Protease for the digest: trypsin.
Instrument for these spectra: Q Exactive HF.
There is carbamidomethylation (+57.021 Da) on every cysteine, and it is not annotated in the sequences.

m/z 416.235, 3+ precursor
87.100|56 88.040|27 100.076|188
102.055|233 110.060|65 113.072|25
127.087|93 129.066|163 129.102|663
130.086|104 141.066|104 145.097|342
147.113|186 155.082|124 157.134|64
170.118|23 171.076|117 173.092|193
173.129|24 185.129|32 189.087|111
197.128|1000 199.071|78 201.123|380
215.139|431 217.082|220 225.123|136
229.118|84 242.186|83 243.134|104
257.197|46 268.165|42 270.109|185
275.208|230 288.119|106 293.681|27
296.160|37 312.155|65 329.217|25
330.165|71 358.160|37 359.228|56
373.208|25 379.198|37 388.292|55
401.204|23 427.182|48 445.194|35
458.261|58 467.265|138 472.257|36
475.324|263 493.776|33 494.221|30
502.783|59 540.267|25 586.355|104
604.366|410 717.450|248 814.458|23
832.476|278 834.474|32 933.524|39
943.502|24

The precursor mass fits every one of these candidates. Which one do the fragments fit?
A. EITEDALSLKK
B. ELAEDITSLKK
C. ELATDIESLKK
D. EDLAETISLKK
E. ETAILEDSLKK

C, namely ELATDIESLKK. b and y ions matched to peaks: 6 for A, 8 for B, 12 for C, 5 for D and 5 for E.

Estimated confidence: firm, 99%
Labelled peaks: 129.102 = y1-H2O, 215.139 = a2, 604.366 = y5, 832.476 = y7, 475.324 = y4, 717.450 = y6, 102.055 = a1, 275.208 = y2, 147.113 = y1, 270.109 = internal-ATD-H2O, 467.265 = y8++, 225.123 = b2-H2O, 288.119 = internal-ATD, 586.355 = y5-H2O, 130.086 = y1-NH3, 243.134 = b2, 330.165 = internal-TDI, 312.155 = internal-TDI-H2O, 502.783 = y9++, 458.261 = y8-H2O++, 359.228 = y6++, 388.292 = y3, 257.197 = y2-H2O, 933.524 = y8, 358.160 = internal-DIE, 296.160 = b3-H2O, 445.194 = internal-DIES, 493.776 = y9-H2O++, 293.681 = y5-H2O++, 88.040 = D immonium, 329.217 = internal-SLK, 401.204 = internal-LATD